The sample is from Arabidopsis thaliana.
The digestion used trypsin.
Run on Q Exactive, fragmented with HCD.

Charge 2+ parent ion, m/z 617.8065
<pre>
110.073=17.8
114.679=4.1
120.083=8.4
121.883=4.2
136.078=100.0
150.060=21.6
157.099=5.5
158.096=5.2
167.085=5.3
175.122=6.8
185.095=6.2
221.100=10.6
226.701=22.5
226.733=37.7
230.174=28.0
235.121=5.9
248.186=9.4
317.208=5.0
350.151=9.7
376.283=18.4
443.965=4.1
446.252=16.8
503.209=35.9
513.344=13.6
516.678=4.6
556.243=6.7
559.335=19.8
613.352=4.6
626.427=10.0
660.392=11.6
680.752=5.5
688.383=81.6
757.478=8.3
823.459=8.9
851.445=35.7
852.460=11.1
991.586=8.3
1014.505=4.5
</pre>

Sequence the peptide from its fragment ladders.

A precursor at m/z 617.8065 with charge 2+ means a neutral mass of 1233.598 Da.

b ladder, read from the N-terminal end, beginning with a proton (1.007):
b1 317.208: +316.201 = S with the terminal +229.16
b2 446.252: +129.044 = E
b3 559.335: +113.083 = L/I
b4 688.383: +129.048 = E
b5 851.445: +163.062 = Y
b6 1014.505: +163.060 = Y
Last b ion to whole peptide (MH+, less water): 202.09 = a mass that would fit A + M, or T + T

Sequence with mass gaps: [TMT6plex]-SELEYY[gap 202.09]. Each L may be isoleucine.

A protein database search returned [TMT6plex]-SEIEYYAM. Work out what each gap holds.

AM weighs 202.078, for the gap of 202.09.
Whole peptide: calculated 1233.579 Da, measured 1233.598.

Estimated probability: 99%
Assignments:
ion	m/z
imm Y	136.078
y1+	150.060
y2+	221.100
cleaved tag	230.174
b1+	317.208
b2+	446.252
b3+	559.335
a4+	660.392
b4+	688.383
a5+	823.459
b5+	851.445
b5+ isotope	852.460
b6+	1014.505